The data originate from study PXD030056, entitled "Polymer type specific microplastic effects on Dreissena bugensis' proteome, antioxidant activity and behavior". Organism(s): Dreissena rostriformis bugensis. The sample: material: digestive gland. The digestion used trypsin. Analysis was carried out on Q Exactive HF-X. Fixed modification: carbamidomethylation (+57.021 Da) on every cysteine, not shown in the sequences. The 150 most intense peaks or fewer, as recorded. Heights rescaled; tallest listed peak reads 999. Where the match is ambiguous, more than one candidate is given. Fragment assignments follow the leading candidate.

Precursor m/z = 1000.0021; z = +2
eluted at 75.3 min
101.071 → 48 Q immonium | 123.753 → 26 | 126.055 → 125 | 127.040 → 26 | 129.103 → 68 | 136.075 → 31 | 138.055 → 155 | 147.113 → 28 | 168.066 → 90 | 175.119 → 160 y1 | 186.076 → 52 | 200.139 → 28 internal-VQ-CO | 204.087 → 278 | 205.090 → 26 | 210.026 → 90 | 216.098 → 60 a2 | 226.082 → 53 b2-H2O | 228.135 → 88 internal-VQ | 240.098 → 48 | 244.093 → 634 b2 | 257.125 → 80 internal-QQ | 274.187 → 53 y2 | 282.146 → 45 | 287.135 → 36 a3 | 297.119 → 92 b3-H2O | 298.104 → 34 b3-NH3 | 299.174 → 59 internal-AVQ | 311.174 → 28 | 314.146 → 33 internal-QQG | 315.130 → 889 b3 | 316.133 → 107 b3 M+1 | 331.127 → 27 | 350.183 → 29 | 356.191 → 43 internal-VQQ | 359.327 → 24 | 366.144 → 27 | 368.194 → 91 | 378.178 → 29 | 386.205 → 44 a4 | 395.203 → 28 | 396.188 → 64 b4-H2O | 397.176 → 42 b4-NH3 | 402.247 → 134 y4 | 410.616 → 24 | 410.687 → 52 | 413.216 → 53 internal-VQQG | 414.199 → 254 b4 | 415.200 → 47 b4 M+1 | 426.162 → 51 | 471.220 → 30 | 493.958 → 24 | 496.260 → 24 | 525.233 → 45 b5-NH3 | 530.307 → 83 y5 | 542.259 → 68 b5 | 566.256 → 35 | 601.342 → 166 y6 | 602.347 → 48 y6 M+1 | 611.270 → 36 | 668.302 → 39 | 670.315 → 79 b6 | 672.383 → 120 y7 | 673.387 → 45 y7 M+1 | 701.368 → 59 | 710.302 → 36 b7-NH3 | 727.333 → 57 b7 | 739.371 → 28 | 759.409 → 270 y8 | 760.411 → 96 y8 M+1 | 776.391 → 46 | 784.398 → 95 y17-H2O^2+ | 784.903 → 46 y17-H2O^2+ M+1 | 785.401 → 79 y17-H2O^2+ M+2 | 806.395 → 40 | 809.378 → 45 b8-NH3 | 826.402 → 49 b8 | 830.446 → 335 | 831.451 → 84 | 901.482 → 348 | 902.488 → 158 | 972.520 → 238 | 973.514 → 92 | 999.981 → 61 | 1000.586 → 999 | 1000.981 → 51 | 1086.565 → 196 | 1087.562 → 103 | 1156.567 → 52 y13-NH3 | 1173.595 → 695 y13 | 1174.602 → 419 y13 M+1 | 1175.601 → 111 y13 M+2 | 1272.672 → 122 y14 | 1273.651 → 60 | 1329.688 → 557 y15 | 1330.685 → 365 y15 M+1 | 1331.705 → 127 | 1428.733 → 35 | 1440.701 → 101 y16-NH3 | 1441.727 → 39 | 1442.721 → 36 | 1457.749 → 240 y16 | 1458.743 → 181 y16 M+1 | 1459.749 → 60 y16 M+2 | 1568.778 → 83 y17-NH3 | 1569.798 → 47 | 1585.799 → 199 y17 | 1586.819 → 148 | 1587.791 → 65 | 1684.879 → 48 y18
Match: NEAVQQGVANAASSAAQGAVR - 95%
Molecular formula: C80H135N29O31
Mass error: +0.9 ppm
Share of listed intensity explained: 61%
Backbone bonds with an ion: 14 of 20
Protein: Secretory carrier-associated membrane protein (DPMN_110234, A0A9D4KBR6)
Neutral mass: 1997.990 Da
Stretches of unproven order: N1-E2, A9-S13, G18-A19